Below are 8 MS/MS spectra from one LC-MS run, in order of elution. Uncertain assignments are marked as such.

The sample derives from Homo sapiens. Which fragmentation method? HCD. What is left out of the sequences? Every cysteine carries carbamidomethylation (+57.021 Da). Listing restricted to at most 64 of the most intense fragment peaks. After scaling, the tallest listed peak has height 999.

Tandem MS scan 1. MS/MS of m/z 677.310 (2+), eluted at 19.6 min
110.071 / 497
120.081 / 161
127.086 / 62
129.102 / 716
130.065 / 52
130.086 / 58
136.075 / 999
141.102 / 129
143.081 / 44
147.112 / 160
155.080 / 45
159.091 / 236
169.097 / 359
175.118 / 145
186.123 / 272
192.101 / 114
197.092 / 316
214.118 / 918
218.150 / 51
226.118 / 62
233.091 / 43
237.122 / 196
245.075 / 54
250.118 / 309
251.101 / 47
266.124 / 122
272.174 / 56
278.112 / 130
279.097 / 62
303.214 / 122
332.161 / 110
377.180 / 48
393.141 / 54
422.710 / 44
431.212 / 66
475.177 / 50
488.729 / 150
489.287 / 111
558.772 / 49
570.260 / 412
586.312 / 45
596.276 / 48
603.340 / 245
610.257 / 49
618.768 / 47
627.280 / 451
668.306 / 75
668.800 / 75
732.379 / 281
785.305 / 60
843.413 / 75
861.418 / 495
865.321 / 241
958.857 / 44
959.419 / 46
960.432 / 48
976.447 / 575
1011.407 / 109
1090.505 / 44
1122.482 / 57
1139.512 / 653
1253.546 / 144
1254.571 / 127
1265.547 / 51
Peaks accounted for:
m/z 147.11: y1
m/z 303.21: y2
m/z 489.29: y3
m/z 603.34: y4
m/z 732.38: y5
m/z 861.42: y6
m/z 431.21: y6^2+
m/z 976.45: y7
m/z 488.73: y7^2+
m/z 1139.51: y8
m/z 570.26: y8^2+
m/z 1253.55: y9
m/z 627.28: y9^2+
m/z 214.12: b2
m/z 377.18: b3
m/z 129.10: y1-H2O
m/z 130.09: y1-NH3
m/z 586.31: y4-NH3
m/z 843.41: y6-H2O
m/z 959.42: y7-NH3
m/z 1122.48: y8-NH3
m/z 618.77: y9-NH3^2+
m/z 197.09: b2-NH3
m/z 475.18: b4-NH3
m/z 186.12: a2
m/z 668.31: prec-NH3^2+
m/z 245.08: int DE
m/z 250.12: int NY-CO
m/z 251.10: int YD-CO
m/z 278.11: int NY
m/z 279.10: int YD
m/z 393.14: int NYD
m/z 136.08: imm(Y)
m/z 159.09: imm(W)
Sequences that fit:
  VNYDEENWRK picked at isotope +1	90%
Modifications: none; Elemental formula: C59H85N17O20; Protein's organism: Homo sapiens; Measured neutral mass: 1352.605 Da (M+1 peak); Residues the ladder does not order: none

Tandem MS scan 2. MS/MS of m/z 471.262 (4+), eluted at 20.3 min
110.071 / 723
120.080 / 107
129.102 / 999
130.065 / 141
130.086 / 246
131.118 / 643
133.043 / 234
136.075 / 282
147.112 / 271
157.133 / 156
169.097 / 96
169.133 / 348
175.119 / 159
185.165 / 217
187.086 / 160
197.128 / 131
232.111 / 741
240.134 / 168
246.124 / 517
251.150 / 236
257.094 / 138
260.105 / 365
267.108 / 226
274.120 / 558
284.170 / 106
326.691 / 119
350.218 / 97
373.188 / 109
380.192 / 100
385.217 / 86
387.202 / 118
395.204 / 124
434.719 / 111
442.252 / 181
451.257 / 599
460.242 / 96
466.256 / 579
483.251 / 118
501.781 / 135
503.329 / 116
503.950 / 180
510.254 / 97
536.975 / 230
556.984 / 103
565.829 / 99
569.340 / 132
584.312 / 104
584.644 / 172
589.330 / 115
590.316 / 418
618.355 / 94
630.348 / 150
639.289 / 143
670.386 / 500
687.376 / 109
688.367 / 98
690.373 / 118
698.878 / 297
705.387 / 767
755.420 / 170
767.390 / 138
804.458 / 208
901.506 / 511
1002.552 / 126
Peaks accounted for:
m/z 147.11: y1
m/z 503.33: y4
m/z 618.36: y5
m/z 705.39: y6
m/z 804.46: y7
m/z 901.51: y8
m/z 451.26: y8^2+
m/z 1002.55: y9
m/z 501.78: y9^2+
m/z 565.83: y10^2+
m/z 630.35: y11^2+
m/z 698.88: y12^2+
m/z 466.26: y12^3+
m/z 755.42: y13^2+
m/z 503.95: y13^3+
m/z 536.98: y14^3+
m/z 590.32: y15^3+
m/z 274.12: b2
m/z 373.19: b3
m/z 129.10: y1-H2O
m/z 130.09: y1-NH3
m/z 687.38: y6-H2O
m/z 688.37: y6-NH3
m/z 442.25: y8-H2O^2+
m/z 246.12: a2
m/z 169.13: int PV-CO
m/z 197.13: int PV
m/z 232.11: int CV-CO
m/z 251.15: int LH
m/z 260.11: int CV
m/z 267.11: int HE
m/z 350.22: int VLH
m/z 380.19: int LHE
m/z 395.20: int HEK
m/z 110.07: imm(H)
m/z 133.04: imm(C(cam))
Sequences that fit:
  LCVLHEKTPVSDRVTK	99%
Modifications: only the fixed ones; Elemental formula: C81H140N24O25S; Protein's organism: Homo sapiens; Measured neutral mass: 1881.019 Da; Residues the ladder does not order: R13-T15

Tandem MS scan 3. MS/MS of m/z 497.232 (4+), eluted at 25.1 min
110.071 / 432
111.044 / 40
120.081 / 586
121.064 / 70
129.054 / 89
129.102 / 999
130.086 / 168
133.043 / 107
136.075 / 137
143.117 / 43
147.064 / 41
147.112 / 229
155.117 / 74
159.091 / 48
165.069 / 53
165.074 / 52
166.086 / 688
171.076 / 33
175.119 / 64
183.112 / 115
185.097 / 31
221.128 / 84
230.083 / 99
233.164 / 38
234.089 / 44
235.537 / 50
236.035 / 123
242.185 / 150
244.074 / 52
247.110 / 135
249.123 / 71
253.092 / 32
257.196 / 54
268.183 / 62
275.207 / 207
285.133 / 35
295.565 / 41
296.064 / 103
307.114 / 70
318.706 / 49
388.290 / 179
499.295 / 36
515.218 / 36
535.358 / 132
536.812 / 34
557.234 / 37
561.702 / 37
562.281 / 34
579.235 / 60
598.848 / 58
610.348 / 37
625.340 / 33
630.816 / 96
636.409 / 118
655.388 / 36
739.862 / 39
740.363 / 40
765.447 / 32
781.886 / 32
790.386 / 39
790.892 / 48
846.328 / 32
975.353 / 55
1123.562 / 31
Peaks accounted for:
m/z 147.11: y1
m/z 275.21: y2
m/z 388.29: y3
m/z 535.36: y4
m/z 268.18: y4^2+
m/z 636.41: y5
m/z 318.71: y5^2+
m/z 765.45: y6
m/z 1123.56: y9
m/z 562.28: y9^2+
m/z 630.82: y10^2+
m/z 739.86: y12^2+
m/z 790.39: y13^2+
m/z 247.11: b2
m/z 129.10: y1-H2O
m/z 130.09: y1-NH3
m/z 257.20: y2-H2O
m/z 781.89: y13-NH3^2+
m/z 183.11: b2-CH4SO
m/z 110.07: imm(H)
m/z 120.08: imm(F)
m/z 133.04: imm(C(cam))
m/z 740.36: y12^2+ iso1
m/z 790.89: y13^2+ iso1
Sequences that fit:
  VM(ox)CTAFHDNEETFLKK	99%
Modifications: oxidation on M2; Elemental formula: C86H132N22O28S2; Protein's organism: Homo sapiens; Measured neutral mass: 1984.899 Da; Residues the ladder does not order: V1-M2, A5-F6, D8-E10

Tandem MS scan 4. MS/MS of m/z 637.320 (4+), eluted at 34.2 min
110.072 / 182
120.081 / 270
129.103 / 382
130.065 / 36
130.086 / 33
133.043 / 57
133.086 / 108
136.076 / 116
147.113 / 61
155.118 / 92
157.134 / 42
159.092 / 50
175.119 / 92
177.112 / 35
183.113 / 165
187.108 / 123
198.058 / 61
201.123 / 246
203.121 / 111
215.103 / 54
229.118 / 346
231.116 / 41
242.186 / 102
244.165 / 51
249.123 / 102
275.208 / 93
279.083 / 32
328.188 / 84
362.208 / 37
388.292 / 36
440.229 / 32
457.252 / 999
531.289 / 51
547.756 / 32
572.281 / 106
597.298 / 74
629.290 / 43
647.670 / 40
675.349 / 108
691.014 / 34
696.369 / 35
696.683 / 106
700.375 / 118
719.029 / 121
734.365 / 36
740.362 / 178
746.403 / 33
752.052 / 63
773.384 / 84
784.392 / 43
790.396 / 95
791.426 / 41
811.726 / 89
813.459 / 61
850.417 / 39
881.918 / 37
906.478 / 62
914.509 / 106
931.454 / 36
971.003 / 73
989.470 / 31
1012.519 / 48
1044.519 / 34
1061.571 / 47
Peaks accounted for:
m/z 175.12: y1
m/z 457.25: y4
m/z 572.28: y5
m/z 700.38: y6
m/z 813.46: y7
m/z 914.51: y8
m/z 1061.57: y9
m/z 531.29: y9^2+
m/z 906.48: y15^2+
m/z 971.00: y16^2+
m/z 647.67: y16^3+
m/z 1044.52: y17^2+
m/z 696.68: y17^3+
m/z 740.36: y18^3+
m/z 773.38: y19^3+
m/z 811.73: y20^3+
m/z 229.12: b2
m/z 328.19: b3
m/z 440.23: y4-NH3
m/z 1012.52: y17-CH4SO^2+
m/z 201.12: a2
m/z 187.11: int DV-CO
m/z 203.12: int VM-CO
m/z 215.10: int DV
m/z 231.12: int VM
m/z 242.19: int IK
m/z 249.12: int FT
m/z 279.08: int MM(ox)
m/z 362.21: int FTI
m/z 110.07: imm(H)
m/z 120.08: imm(F)
Sequences that fit:
  LDVMM(ox)ETENRLHFTIKDPANR	85%
  LDVM(ox)METENRLHFTIKDPANR	15%
Modifications: oxidation on M5; Elemental formula: C108H176N32O35S2; Protein's organism: Homo sapiens; Measured neutral mass: 2545.251 Da; Residues the ladder does not order: T7-H12, P18-N20

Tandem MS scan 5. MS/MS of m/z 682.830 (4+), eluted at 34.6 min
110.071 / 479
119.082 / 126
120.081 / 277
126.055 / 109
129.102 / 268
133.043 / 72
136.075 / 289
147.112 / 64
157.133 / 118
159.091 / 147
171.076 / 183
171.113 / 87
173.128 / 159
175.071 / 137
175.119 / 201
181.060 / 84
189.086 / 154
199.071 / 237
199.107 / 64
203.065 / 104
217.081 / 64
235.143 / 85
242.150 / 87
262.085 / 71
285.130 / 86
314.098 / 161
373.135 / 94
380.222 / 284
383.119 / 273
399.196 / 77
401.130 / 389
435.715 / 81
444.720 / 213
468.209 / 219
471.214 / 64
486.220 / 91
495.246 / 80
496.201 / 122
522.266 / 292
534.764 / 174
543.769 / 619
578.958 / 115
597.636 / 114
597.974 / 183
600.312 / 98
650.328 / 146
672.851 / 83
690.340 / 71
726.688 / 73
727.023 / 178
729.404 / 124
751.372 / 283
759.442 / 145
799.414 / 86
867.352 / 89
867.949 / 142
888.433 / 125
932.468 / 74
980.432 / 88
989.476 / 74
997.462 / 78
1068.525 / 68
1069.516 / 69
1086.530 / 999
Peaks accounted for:
m/z 175.12: y1
m/z 522.27: y4
m/z 650.33: y5
m/z 751.37: y6
m/z 888.43: y7
m/z 444.72: y7^2+
m/z 989.48: y8
m/z 495.25: y8^2+
m/z 1086.53: y9
m/z 543.77: y9^2+
m/z 600.31: y10^2+
m/z 799.41: y14^2+
m/z 578.96: y15^3+
m/z 217.08: b2
m/z 435.72: y7-H2O^2+
m/z 1068.53: y9-H2O
m/z 1069.52: y9-NH3
m/z 534.76: y9-H2O^2+
m/z 932.47: y16-H2O^2+
m/z 199.07: b2-H2O
m/z 314.10: b3-H2O
m/z 401.13: b4-H2O
m/z 189.09: a2
m/z 171.11: int PT-CO
m/z 175.07: int SD-CO
m/z 199.11: int PT
m/z 203.07: int SD
m/z 242.15: int IQ
m/z 399.20: int NGNL
m/z 471.21: int WFH
m/z 110.07: imm(H)
m/z 120.08: imm(F)
m/z 136.08: imm(Y)
m/z 159.09: imm(W)
Sequences that fit:
  ESDSIQWFHNGNLIPTHTQPSYR picked at isotope +1	90%
Modifications: none; Elemental formula: C121H175N35O38; Measured neutral mass: 2727.291 Da (M+1 peak); Residues the ladder does not order: E1-S2, D3-F8, N10-L13, P20-Y22

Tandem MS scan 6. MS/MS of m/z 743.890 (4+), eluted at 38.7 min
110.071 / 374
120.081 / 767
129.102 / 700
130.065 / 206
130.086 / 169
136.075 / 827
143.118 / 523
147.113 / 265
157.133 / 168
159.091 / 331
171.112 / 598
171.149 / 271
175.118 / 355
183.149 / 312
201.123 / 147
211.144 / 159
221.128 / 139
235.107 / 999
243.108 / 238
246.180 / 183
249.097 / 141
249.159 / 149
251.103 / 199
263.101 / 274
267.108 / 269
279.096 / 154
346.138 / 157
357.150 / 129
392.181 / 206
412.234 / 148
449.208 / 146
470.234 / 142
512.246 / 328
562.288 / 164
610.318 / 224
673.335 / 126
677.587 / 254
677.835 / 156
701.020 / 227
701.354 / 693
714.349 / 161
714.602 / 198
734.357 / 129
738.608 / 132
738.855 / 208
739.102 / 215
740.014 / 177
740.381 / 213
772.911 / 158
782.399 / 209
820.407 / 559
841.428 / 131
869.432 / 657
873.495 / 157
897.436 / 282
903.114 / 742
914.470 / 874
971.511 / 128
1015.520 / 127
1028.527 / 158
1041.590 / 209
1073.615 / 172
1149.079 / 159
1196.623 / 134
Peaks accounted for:
m/z 147.11: y1
m/z 246.18: y2
m/z 1196.62: y10
m/z 772.91: y13^2+
m/z 914.47: y15^2+
m/z 1149.08: y19^2+
m/z 171.11: b2
m/z 562.29: b5
m/z 129.10: y1-H2O
m/z 130.09: y1-NH3
m/z 143.12: a2
m/z 357.15: int NQN
m/z 392.18: int IDY
m/z 470.23: int INQN
m/z 110.07: imm(H)
m/z 136.08: imm(Y)
m/z 159.09: imm(W)
Sequences that fit:
  VAIDYINQNLPWGYKHTLNQIDEVK picked at isotope +1	85%
Modifications: none; Elemental formula: C136H207N35O40; Protein's organism: Homo sapiens; Measured neutral mass: 2971.531 Da (M+1 peak); Residues the ladder does not order: V1-A2, I3-Y5, N7-L10, P11-W12, G13-K15, H16-E23

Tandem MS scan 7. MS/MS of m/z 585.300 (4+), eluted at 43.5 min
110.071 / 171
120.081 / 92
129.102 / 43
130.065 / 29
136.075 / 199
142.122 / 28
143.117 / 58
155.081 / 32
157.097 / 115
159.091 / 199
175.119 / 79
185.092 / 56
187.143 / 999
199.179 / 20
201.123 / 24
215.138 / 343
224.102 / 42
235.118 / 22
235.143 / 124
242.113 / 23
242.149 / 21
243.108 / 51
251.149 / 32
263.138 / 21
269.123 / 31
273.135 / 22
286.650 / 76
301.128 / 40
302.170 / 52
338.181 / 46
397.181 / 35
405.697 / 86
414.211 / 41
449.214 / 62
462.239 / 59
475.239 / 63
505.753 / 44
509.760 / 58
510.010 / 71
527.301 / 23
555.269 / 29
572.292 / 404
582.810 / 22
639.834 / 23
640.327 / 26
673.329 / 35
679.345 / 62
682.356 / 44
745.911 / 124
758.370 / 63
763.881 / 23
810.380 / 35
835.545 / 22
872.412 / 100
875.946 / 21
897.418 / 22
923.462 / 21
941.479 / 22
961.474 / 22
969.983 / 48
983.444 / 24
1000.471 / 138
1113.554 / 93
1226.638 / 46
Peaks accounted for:
m/z 175.12: y1
m/z 338.18: y2
m/z 475.24: y3
m/z 572.29: y4
m/z 286.65: y4^2+
m/z 758.37: y5
m/z 872.41: y6
m/z 1000.47: y7
m/z 1113.55: y8
m/z 1226.64: y9
m/z 682.36: y10^2+
m/z 763.88: y11^2+
m/z 941.48: y14^2+
m/z 969.98: y15^2+
m/z 679.35: y16^3+
m/z 509.76: y16^4+
m/z 215.14: b2
m/z 302.17: b3
m/z 555.27: y4-NH3
m/z 983.44: y7-NH3
m/z 875.95: y13-NH3^2+
m/z 961.47: y15-NH3^2+
m/z 923.46: b16-NH3^2+
m/z 187.14: a2
m/z 155.08: int PG
m/z 157.10: int SP-CO
m/z 185.09: int SP
m/z 201.12: int LS
m/z 224.10: int SPG-H2O
m/z 235.12: int PH
m/z 242.11: int SPG
m/z 242.15: int QL
m/z 243.11: int NQ
m/z 251.15: int HL
m/z 269.12: int PGN
m/z 273.14: int YH-CO
m/z 301.13: int YH
m/z 397.18: int PGNQ
m/z 414.21: int LYH
m/z 673.33: int PGNQLY
m/z 110.07: imm(H)
m/z 136.08: imm(Y)
m/z 159.09: imm(W)
m/z 510.01: y16^4+ iso1
Sequences that fit:
  TLSPGNQLYHLIQNWPHYR picked at isotope +1	80%
  TLSPGN(deam)QLYHLIQNWPHYR	5%
Protein's organism: Homo sapiens; Measured neutral mass: 2337.171 Da (M+1 peak)

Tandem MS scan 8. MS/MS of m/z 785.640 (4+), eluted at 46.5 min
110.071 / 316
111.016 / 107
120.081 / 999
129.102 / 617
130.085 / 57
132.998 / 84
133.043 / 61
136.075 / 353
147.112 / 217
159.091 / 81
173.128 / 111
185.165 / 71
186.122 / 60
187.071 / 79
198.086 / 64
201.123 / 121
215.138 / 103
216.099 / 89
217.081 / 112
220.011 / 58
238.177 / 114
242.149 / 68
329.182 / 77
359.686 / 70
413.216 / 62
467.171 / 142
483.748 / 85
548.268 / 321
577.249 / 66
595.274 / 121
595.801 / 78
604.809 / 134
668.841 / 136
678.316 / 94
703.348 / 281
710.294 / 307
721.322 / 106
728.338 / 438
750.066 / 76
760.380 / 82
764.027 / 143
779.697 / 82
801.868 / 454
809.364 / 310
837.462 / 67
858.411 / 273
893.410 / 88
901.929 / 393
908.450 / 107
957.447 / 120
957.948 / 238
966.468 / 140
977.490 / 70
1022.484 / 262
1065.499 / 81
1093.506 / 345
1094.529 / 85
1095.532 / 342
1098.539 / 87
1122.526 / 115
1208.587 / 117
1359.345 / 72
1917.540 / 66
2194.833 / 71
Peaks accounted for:
m/z 147.11: y1
m/z 467.17: y3
m/z 595.27: y4
m/z 710.29: y5
m/z 809.36: y6
m/z 1022.48: y8
m/z 1093.51: y9
m/z 728.34: y12^2+
m/z 801.87: y13^2+
m/z 858.41: y14^2+
m/z 901.93: y15^2+
m/z 483.75: b8^2+
m/z 1095.53: b9
m/z 548.27: b9^2+
m/z 604.81: b10^2+
m/z 668.84: b11^2+
m/z 129.10: y1-H2O
m/z 130.09: y1-NH3
m/z 893.41: y15-NH3^2+
m/z 957.45: y16-NH3^2+
m/z 595.80: b10-H2O^2+
m/z 703.35: b12-H2O^2+
m/z 760.38: b13-NH3^2+
m/z 173.13: int SL-CO
m/z 198.09: int QS-H2O
m/z 201.12: int SL
m/z 215.14: int LT
m/z 216.10: int QS
m/z 217.08: int TD
m/z 242.15: int LQ
m/z 329.18: int LQS
m/z 110.07: imm(H)
m/z 120.08: imm(F)
m/z 133.04: imm(C(cam))
m/z 957.95: y16-NH3^2+ iso1
Sequences that fit:
  LKHELTDEELQSLFTNFANVVDKCCK picked at isotope +1	90%
Modifications: only the fixed ones; Elemental formula: C136H216N36O45S2; Protein's organism: Homo sapiens; Measured neutral mass: 3138.531 Da (M+1 peak); Residues the ladder does not order: L1-E8, T15-F17, N19-V20